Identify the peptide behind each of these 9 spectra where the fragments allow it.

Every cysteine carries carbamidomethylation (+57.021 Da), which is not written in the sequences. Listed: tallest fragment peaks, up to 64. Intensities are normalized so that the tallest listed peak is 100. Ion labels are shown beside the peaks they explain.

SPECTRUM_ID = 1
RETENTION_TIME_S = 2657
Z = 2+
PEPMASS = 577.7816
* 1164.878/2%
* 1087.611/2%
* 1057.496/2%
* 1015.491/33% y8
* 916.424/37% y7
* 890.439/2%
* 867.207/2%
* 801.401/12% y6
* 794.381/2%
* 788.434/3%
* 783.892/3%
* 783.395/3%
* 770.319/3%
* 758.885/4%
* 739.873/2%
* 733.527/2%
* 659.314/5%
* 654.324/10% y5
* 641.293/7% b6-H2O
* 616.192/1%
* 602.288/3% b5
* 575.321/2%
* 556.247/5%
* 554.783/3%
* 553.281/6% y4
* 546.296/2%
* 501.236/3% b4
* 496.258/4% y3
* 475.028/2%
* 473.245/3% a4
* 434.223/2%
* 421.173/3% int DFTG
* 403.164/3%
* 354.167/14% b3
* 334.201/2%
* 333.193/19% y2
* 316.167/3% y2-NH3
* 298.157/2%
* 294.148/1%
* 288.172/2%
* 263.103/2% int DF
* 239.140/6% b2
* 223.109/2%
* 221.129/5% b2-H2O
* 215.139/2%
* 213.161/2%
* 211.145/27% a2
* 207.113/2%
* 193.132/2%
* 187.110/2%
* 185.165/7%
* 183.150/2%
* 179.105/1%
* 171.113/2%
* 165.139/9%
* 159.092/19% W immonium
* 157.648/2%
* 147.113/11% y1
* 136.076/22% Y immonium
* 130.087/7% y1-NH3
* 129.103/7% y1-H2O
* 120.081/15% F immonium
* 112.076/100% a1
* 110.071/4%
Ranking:
1. (+42.01)-PVDFTGYWK (confidence 99%)
Mods: acetylation on the N-terminus
Error: +3.7 ppm
Intensity explained: 79%
Backbone bonds with an ion: 8 of 8

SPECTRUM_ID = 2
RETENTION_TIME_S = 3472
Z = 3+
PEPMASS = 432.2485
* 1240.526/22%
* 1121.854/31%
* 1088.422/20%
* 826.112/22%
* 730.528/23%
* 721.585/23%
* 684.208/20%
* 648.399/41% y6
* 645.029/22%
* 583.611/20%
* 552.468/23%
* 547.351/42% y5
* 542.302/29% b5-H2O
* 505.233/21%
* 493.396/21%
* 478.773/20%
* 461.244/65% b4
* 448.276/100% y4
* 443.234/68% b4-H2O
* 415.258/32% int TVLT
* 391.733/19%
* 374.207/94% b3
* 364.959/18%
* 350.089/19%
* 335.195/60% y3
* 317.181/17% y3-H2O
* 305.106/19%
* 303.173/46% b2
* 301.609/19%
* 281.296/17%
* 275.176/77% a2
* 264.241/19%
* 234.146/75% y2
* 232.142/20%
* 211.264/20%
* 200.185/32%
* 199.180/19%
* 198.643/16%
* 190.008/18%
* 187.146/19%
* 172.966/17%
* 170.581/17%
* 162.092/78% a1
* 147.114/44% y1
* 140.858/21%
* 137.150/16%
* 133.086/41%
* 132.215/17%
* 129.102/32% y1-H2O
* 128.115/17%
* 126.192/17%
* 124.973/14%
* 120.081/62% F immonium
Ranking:
1. (+42.01)-FLASVSTVLTSK (confidence 99%)
Mods: acetylation on the N-terminus
Error: +4.4 ppm
Intensity explained: 57%
Backbone bonds with an ion: 9 of 11

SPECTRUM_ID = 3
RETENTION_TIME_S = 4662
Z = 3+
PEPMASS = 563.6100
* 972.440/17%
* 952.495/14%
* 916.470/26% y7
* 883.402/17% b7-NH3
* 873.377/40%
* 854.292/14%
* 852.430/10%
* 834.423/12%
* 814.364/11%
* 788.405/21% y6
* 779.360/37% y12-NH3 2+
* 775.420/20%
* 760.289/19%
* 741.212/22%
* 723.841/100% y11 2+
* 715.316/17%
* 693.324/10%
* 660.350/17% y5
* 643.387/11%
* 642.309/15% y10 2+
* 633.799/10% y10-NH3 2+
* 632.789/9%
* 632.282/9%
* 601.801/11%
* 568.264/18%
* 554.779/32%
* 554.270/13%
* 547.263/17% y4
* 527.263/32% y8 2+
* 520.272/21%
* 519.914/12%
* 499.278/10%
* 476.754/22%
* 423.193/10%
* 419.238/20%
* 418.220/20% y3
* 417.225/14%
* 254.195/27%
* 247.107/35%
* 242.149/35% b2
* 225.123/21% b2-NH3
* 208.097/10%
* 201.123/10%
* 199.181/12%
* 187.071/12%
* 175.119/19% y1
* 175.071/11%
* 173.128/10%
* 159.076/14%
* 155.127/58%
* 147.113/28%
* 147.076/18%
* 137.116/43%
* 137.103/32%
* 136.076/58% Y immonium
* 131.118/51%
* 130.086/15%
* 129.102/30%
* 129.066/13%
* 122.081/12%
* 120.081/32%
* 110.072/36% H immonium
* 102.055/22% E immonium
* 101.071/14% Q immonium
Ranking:
1. LQYTEHQQLEGWR with an M+1 precursor (confidence 90%)
Mods: none
Intensity explained: 37%
Backbone bonds with an ion: 9 of 12

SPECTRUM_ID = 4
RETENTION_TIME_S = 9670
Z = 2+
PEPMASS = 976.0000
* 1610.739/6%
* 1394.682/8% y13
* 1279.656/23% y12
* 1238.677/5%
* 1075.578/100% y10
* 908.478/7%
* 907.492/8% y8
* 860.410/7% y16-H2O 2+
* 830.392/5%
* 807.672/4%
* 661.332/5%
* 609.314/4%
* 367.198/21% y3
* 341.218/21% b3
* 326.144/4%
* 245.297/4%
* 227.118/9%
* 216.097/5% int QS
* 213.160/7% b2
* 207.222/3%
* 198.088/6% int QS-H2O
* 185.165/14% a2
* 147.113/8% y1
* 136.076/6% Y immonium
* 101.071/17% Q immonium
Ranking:
1. VIQSQDGFPAGQELLGYK with an M+1 precursor (confidence 85%)
2. anything else (confidence 15%)
Mods: none
Intensity explained: 82%
Backbone bonds with an ion: 8 of 17

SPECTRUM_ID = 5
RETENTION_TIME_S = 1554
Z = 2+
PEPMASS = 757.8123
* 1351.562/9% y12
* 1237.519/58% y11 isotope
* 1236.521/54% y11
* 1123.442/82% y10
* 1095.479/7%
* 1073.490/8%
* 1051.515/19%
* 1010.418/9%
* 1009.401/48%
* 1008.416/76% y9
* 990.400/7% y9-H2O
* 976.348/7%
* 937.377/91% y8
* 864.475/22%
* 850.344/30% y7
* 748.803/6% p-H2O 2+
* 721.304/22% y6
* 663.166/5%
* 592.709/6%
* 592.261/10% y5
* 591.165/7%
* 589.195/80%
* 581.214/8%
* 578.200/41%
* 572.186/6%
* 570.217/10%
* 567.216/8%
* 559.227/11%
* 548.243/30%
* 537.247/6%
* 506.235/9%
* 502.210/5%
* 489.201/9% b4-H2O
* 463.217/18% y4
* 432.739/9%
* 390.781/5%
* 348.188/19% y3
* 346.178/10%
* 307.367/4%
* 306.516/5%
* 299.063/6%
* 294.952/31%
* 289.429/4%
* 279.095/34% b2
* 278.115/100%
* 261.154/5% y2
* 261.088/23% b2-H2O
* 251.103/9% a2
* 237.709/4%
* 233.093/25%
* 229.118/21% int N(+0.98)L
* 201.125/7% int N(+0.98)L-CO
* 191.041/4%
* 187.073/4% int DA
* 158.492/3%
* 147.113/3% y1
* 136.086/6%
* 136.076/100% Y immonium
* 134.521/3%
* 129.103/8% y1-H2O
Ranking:
1. YN(+0.98)LDASEEEDSNK (confidence 75%)
2. YNLDASEEEDSNK with an M+1 precursor (confidence 20%)
Deamidation and a 13C precursor both add about 1 Da.

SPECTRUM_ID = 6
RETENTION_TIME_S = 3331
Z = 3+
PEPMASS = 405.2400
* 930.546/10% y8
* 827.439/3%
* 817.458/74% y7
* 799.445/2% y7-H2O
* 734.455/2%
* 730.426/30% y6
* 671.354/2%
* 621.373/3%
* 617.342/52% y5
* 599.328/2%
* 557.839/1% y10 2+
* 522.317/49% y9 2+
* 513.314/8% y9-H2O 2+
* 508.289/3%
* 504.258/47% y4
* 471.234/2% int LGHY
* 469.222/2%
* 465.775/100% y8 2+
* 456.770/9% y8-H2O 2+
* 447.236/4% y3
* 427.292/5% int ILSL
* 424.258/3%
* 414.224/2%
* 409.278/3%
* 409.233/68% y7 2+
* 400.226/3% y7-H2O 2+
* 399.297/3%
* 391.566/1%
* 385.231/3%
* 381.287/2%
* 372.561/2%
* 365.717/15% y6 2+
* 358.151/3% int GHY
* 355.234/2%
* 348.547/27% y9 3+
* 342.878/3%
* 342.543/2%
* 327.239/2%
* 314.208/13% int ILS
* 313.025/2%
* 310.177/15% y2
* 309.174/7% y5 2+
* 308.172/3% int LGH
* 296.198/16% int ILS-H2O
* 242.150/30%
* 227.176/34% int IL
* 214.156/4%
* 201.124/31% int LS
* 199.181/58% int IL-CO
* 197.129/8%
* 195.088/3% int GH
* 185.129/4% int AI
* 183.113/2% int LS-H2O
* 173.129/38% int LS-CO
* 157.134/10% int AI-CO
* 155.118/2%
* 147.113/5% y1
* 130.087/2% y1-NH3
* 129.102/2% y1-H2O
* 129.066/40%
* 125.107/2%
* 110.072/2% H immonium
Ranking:
1. (+42.01)-GAILSLLGHYK (confidence 90%)
Mods: acetylation on the N-terminus
Error: +9.5 ppm
Intensity explained: 85%
Backbone bonds with an ion: 10 of 10

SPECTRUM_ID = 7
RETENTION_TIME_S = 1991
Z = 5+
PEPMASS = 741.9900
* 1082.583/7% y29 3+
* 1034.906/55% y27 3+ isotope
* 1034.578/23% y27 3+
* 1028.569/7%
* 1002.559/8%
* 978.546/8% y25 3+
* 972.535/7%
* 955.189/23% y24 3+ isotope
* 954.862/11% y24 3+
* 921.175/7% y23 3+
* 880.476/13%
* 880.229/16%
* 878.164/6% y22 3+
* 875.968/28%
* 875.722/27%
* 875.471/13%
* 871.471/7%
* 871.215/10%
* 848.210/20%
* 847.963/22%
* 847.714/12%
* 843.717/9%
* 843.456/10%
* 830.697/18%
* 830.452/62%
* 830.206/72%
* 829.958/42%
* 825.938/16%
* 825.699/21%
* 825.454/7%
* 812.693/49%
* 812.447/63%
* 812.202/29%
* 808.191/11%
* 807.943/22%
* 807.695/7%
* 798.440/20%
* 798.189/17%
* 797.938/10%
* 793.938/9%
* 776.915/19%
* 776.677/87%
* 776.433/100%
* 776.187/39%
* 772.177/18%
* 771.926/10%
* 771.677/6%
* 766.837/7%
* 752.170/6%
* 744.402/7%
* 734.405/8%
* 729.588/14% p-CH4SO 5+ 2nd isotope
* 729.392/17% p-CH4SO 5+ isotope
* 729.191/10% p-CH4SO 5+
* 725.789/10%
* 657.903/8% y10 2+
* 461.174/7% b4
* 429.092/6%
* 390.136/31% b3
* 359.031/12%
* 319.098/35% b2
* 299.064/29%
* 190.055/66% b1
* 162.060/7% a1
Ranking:
1. (+42.01)-M(+15.99)EAAGSPAATETGKYIASTQRPDGTWRKQRRVK (confidence 90%)
Mods: acetylation on the N-terminus and oxidation on M1
Error: +8.9 ppm
Intensity explained: 24%
Backbone bonds with an ion: 10 of 32

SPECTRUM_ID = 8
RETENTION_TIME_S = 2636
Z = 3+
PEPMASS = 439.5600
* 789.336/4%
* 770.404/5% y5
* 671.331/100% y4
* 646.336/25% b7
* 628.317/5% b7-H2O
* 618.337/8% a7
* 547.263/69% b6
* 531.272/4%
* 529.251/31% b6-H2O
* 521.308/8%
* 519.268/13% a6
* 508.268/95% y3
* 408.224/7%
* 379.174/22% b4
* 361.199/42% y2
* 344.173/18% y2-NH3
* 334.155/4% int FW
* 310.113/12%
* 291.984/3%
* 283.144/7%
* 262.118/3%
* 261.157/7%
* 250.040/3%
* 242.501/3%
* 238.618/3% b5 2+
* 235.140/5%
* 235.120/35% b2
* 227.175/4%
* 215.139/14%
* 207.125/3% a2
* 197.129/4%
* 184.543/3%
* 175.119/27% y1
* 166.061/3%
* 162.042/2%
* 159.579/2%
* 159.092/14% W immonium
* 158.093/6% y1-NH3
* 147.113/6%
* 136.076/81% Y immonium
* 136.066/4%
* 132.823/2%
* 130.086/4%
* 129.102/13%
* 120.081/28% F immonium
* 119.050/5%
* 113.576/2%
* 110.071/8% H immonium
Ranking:
1. PHSGPAVYFWR (confidence 90%)
Mods: none
Error: +9.1 ppm
Intensity explained: 82%
Backbone bonds with an ion: 8 of 10

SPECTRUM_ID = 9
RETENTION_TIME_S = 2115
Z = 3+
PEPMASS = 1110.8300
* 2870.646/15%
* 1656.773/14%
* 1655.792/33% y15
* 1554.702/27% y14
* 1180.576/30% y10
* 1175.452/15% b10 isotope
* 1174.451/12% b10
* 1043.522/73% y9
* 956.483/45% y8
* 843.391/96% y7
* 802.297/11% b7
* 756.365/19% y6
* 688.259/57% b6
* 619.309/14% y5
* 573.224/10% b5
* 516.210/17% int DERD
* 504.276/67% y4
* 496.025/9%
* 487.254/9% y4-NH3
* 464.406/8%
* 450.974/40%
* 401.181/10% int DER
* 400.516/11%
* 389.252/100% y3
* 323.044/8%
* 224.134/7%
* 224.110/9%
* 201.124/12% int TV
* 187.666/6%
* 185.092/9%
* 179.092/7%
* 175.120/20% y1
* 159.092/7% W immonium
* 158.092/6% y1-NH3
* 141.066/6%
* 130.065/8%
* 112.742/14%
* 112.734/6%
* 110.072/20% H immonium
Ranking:
1. GDERDDNWGETTTVVTGTSEHSISHDDLTR (confidence 99%)
Mods: none
Error: +0.4 ppm
Intensity explained: 80%
Backbone bonds with an ion: 15 of 29

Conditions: The material is from Homo sapiens. Digestion enzyme: trypsin. Frag. method: HCD.